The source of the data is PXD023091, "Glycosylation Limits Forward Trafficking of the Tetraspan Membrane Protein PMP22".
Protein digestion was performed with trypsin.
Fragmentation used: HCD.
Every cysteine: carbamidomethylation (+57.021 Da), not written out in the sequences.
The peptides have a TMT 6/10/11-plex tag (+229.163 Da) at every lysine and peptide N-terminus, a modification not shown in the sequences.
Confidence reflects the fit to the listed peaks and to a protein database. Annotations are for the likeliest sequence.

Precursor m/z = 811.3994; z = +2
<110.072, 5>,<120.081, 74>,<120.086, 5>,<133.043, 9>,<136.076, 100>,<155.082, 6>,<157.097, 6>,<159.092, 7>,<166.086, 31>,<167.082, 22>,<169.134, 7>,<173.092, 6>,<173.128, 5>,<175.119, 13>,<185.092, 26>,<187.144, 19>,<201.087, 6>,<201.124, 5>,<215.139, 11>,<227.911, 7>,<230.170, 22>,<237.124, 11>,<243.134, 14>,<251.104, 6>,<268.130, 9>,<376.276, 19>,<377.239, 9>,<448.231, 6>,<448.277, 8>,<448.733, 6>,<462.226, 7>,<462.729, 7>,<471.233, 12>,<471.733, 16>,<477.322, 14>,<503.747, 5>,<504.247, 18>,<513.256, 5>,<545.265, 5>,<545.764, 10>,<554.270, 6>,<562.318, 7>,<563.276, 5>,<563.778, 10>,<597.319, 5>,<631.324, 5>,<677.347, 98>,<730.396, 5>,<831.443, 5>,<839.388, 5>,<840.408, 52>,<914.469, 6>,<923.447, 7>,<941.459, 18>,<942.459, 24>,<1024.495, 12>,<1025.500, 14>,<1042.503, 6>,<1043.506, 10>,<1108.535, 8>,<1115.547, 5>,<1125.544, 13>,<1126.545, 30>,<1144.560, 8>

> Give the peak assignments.
y1 166.09, y2 237.12, b1 377.24, b2 448.28, b4 562.32, b5 677.35, b6 840.41, b7 941.46, b8 1042.50, b7-18 923.45, b8-18 1024.50, b9-18 1125.54, internal EA-28 173.09, internal TI-28 187.14, internal EA 201.09, internal TI 215.14, internal IE 243.13, Imm-F 120.08, Imm-Y 136.08, cleaved tag 230.17, b8-18 M+1 1025.50

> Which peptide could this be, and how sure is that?
FAGGDYTTTIEAF
Conf.: confident, 99%
Also possible: none

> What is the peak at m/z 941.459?
The peak at m/z 941.459 belongs to b7, i.e. the first 7 residues (FAGGDYT), charge 1+.